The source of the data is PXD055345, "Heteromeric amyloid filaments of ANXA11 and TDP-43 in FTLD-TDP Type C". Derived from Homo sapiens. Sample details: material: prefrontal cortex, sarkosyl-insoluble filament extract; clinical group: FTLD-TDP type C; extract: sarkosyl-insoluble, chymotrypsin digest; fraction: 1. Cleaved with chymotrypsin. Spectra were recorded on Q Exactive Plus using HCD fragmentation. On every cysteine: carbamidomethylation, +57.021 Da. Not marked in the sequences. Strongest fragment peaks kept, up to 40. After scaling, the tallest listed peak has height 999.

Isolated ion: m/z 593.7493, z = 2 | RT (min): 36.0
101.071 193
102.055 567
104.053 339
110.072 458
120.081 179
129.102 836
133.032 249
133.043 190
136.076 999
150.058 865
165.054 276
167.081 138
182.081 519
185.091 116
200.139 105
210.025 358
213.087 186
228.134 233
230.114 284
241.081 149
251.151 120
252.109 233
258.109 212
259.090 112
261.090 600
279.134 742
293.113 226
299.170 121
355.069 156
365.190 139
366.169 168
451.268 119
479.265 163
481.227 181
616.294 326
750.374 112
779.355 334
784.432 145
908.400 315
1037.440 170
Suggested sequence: KSAEEAYEEM
How sure: fairly high, 90%
Modifications: none | Chemical formula: C49H75N11O21S | Calculated mass: 1185.4860 Da | Bond coverage: 4 of 9 | Protein match: Protein bassoon (BSN, Q9UPA5) | Protein's organism: Homo sapiens | Specificity: one end was not made by the enzyme | Order taken from the database: K1-A6
Ion assignments: y1 at 150.058; b6 at 616.294; b7 at 779.355; b8 at 908.400; b9 at 1037.440; y2-H2O at 261.090; imm E at 102.055; imm M at 104.053; imm Y at 136.076